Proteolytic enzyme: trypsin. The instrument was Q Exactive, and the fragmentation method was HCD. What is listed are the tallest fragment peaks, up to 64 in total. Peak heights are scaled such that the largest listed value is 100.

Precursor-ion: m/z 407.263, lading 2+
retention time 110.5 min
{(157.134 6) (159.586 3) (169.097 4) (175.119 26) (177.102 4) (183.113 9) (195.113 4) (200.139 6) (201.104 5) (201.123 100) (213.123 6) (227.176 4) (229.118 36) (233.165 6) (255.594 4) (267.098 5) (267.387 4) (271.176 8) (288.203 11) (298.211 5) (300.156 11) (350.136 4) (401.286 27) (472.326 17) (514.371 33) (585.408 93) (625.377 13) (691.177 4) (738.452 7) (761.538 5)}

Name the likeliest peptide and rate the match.
1) DLALILR | 99%

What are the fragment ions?
| m/z | ion |
|---|---|
| 175.119 | y1 |
| 201.123 | a2 |
| 227.176 | int(LI) |
| 229.118 | b2 |
| 271.176 | y2-NH3 |
| 288.203 | y2 |
| 298.211 | int(LAL) |
| 300.156 | b3 |
| 401.286 | y3 |
| 514.371 | y4 |
| 585.408 | y5 |

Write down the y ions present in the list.
y1, y2, y3, y4 and y5.